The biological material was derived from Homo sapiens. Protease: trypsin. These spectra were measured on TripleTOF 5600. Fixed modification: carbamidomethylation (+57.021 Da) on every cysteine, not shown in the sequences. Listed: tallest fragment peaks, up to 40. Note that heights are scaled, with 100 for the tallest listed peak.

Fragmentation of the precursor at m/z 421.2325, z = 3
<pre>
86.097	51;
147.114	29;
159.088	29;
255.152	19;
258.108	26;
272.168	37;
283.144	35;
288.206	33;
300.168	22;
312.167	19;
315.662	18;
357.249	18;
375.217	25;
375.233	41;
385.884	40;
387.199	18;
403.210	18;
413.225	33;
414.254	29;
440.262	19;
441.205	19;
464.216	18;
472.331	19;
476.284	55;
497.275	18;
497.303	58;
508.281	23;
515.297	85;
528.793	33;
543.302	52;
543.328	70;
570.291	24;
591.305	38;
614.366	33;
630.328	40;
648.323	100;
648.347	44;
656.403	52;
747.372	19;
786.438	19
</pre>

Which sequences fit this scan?
KWVTVGDTSLR
Probability correct: 99%

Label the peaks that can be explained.
- 86.097: Imm-L/I
- 288.206: y2
- 315.662: y6-H2O²⁺
- 375.233: y3
- 414.254: b3
- 476.284: y4
- 515.297: b4
- 591.305: y5
- 614.366: b5
- 630.328: y6-H2O
- 648.323: y6

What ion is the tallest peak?
m/z 648.323 is labelled y6, which refers to the last 6 residues (GDTSLR), charge 1+.

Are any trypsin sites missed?
Total missed: 1 (after K1).

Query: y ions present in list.
y2, y3, y4, y5 and y6.

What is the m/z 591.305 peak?
The peak at m/z 591.305 belongs to y5, i.e. the last 5 residues (DTSLR), charge 1+.